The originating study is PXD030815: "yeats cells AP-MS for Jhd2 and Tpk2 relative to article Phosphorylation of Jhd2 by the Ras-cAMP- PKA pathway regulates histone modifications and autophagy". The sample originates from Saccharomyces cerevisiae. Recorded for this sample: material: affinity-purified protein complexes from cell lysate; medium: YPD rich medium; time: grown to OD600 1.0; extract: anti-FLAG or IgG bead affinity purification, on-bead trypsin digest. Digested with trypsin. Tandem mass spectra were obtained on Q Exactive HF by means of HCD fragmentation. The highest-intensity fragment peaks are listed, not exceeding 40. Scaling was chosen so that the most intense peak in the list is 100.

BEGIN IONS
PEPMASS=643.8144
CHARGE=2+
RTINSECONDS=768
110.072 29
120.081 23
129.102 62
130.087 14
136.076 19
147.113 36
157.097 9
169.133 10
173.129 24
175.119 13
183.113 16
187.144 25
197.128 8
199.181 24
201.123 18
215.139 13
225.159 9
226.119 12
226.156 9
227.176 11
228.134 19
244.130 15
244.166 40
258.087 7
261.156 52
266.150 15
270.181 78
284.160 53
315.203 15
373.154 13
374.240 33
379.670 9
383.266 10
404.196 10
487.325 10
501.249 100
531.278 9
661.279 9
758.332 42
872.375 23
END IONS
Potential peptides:
1) ISTINPC[Carbamidomethyl]PPC[Carbamidomethyl]K - 98%
PTMs: carbamidomethylation on C7 and carbamidomethylation on C10 | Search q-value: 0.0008 | Peptide ends: one end was not made by the enzyme | Residues the ladder does not order: I1-S2, T3-I4, P9-C10
Marked peaks: 129.102: y1-H2O; 130.087: y1-NH3; 147.113: y1; 173.129: a2; 183.113: b2-H2O; 201.123: b2; 284.160: b3-H2O; 379.670: y6 2+; 404.196: y3; 501.249: y4; 661.279: y5; 758.332: y6; 872.375: y7